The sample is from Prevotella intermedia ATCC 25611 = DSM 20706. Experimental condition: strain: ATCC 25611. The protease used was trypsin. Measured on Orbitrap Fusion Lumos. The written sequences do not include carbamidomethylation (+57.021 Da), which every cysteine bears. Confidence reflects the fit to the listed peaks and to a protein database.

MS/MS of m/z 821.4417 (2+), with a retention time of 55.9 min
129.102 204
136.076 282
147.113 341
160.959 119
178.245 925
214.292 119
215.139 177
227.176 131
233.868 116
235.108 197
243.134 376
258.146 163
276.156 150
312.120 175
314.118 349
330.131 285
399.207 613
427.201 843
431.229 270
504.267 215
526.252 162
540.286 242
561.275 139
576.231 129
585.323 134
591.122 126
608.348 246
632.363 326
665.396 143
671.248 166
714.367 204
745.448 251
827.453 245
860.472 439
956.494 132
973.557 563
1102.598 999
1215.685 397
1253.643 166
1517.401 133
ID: (-17.03)-QMALLEIDIKDIEK
ID confidence: near certain
Calculated mass: 1640.8695 Da
Cleavages seen: 11 of 13
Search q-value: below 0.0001
Neutral mass: 1640.869 Da
Order taken from the database: Q1-A3
Ions assigned:
129.10 y1-H2O
147.11 y1
215.14 int. LE-CO
227.18 int. LL
243.13 int. LE
258.15 y2-H2O
276.16 y2
314.12 b3
399.21 a4
427.20 b4
504.27 y4
540.29 b5
608.35 y10^2
632.36 y5
745.45 y6
860.47 y7
973.56 y8
1102.60 y9
1215.69 y10
1253.64 b11